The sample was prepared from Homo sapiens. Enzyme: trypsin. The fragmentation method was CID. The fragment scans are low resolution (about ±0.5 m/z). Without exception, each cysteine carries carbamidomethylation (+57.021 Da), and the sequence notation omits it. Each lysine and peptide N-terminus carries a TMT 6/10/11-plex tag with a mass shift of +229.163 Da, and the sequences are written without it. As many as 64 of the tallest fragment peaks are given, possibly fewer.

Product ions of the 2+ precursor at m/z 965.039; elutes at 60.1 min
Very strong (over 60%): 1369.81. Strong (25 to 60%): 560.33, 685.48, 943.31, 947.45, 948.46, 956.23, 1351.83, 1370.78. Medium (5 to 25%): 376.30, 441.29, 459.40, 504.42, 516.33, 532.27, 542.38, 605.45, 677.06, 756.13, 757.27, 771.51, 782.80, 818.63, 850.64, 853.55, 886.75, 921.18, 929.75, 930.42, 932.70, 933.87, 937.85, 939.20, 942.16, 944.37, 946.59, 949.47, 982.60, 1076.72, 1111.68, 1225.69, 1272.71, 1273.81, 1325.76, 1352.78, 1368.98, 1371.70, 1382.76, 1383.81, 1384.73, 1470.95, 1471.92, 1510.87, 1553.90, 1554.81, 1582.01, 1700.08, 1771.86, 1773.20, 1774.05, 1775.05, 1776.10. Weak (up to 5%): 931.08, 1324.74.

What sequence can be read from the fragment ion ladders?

The precursor appears at m/z 965.039 with charge 2+; its neutral mass is 1928.063 Da.

y series from the C-terminal end, starting value H2O + H+ (19.018):
y1 376.30: +357.28 = K(+229.16)
y2 504.42: +128.12 = Q
y3 605.45: +101.03 = T
y5 818.63: +213.18 = a gap that could be G + R, or N + V
y6 947.45: +128.82 = E
y7 1076.72: +129.27 = E
y9 1272.71: +195.99 = a gap that could be P + V
y10 1369.81: +97.10 = P
y11 1470.95: +101.14 = T
Mass difference, last y ion to MH+: 458.12 = a gap that could be D + N, or Q + T, after taking off the terminal +229.16

b fragments, read from the N-terminus, starting with one proton (1.007):
b2 459.40: +458.39 = a gap that could be D + N, or Q + T, after taking off the terminal +229.16
b3 560.33: +100.93 = T
b 853.55: +293.22 = a gap that could be H + R
b 982.60: +129.05 = E
b 1111.68: +129.08 = E
b 1225.69: +114.01 = N
b 1324.74: +99.05 = V
b 1553.90: +229.16 = a gap that could be D + N, or Q + T
Between the last b ion and the whole peptide (MH+ - H2O): 357.16 = K(+229.16)

Result: <458.39>TP<195.99>EENVTQK, incomplete where a mass is shown.

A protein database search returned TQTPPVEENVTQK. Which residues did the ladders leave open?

- (tmt)-TQ: calculated 458.269, observed 458.39
- PV: calculated 196.121, observed 195.99
Its calculated mass is 1928.062 Da, and the precursor gives 1928.063.

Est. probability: 99%
Fragment matches:
376.30	y1
441.29	b2-H2O
459.40	b2
504.42	y2
532.27	a3
542.38	b3-H2O
560.33	b3
605.45	y3
685.48	y10++
818.63	y5
853.55	b6
947.45	y6
956.23	precursor-H2O++
982.60	b7
1076.72	y7
1111.68	b8
1225.69	b9
1272.71	y9
1273.81	y9 M+1
1324.74	b10
1351.83	y10-H2O
1369.81	y10
1370.78	y10 M+1
1470.95	y11
1471.92	y11 M+1
1553.90	b12
1582.01	y12-NH3